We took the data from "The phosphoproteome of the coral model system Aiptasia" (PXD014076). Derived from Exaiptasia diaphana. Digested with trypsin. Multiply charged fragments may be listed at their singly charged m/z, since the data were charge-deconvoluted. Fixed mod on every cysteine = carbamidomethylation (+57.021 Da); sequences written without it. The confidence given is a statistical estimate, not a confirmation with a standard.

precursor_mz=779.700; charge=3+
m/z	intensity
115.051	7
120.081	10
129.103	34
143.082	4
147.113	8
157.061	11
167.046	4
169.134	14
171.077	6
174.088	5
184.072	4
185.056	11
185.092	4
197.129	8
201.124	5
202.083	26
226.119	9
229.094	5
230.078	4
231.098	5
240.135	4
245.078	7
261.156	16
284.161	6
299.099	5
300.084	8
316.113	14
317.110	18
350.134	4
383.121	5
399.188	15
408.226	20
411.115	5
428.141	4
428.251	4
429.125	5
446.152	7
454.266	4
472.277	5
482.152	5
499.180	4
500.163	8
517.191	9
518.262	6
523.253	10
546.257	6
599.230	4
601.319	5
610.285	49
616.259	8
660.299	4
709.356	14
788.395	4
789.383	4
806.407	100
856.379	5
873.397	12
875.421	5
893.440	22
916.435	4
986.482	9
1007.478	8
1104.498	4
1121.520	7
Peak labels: 147.113 -> y1 +K | 261.156 -> y2 +N | 408.226 -> y3 +F | 523.253 -> y4 +D | 610.285 -> y5 +S | 709.356 -> y6 +V | 806.407 -> y7 +P | 893.440 -> y8 +S | 1007.478 -> y9 +N | 1121.520 -> y10 +N | 202.083 -> b2 +SN | 317.110 -> b3 +D | 446.152 -> b4 +E | 517.191 -> b5 +A | 616.259 -> b6 +V | 873.397 -> b8 +KE | 986.482 -> b9 +L | 129.103 -> y1-H2O | 788.395 -> y7-H2O | 789.383 -> y7-NH3 | 875.421 -> y8-H2O | 1104.498 -> y10-NH3 | 184.072 -> b2-H2O | 185.056 -> b2-NH3 | 299.099 -> b3-H2O | 300.084 -> b3-NH3 | 428.141 -> b4-H2O | 429.125 -> b4-NH3 | 499.180 -> b5-H2O | 500.163 -> b5-NH3 | 599.230 -> b6-NH3 | 856.379 -> b8-NH3 | 174.088 -> a2 | 169.134 -> PV-CO internal | 185.092 -> SP internal | 197.129 -> PV internal | 229.094 -> NN internal | 230.078 -> ND internal | 231.098 -> TE internal | 245.078 -> DE internal | 284.161 -> SPV internal | 316.113 -> DEA internal | 350.134 -> SDF internal | 399.188 -> PVSD internal | 428.251 -> EAVK internal | 472.277 -> KELT internal | 546.257 -> PVSDF internal | 660.299 -> PVSDFN internal | 120.081 -> immonium F
Call: SNDEAVKELTENNSPVSDFNK
Probability: 99%
Modifications: none
Molecular formula: C97H153N27O40
Matched intensity: 87%
Bonds covered: 17 of 20
From protein: GST C-terminal domain-containing protein (A0A913XD48)
Position in protein: 88-108
Taxon: Exaiptasia diaphana
Measured neutral mass: 2336.078 Da